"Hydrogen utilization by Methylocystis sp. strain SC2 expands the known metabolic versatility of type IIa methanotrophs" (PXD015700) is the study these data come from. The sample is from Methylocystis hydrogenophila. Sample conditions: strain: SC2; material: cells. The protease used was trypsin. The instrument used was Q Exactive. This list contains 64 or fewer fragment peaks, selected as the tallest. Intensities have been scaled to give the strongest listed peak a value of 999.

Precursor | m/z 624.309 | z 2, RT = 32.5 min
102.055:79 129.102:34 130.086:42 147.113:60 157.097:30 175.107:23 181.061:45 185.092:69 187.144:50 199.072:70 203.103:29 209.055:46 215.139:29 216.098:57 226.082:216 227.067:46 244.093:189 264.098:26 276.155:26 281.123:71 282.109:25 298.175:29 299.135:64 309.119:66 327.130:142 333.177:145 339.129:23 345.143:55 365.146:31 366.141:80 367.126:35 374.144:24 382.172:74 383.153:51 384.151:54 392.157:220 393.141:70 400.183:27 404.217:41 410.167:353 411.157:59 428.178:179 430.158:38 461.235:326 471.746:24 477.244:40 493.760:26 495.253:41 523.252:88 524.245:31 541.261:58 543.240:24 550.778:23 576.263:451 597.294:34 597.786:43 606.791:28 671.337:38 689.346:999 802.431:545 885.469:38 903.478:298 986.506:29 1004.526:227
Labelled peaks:
147.113 y1 +K
276.155 y2 +E
333.177 y3 +G
404.217 y4 +A
461.235 y5 +G
576.263 y6 +D
689.346 y7 +I
802.431 y8 +I
903.478 y9 +T
1004.526 y10 +T
244.093 b2 +EN
345.143 b3 +T
129.102 y1-H2O
130.086 y1-NH3
671.337 y7-H2O
885.469 y9-H2O
493.760 y10-H2O^2
550.778 y11-H2O^2
226.082 b2-H2O
227.067 b2-NH3
327.130 b3-H2O
428.178 b4-H2O
541.261 b5-H2O
102.055 a1
216.098 a2
175.107 int TT-CO
185.092 int TT-H2O
187.144 int TI-CO
203.103 int TT
215.139 int TI
Proposed sequence: ENTTIIDGAGEK
ID confidence: secure, 99%
Chemical formula: C51H86N14O22; Theoretical neutral mass: 1246.6041 Da; Intensity explained: 70%; Cleavages seen: 10 of 11; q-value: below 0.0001; Observed mass: 1246.603 Da; Order taken from the database: E1-N2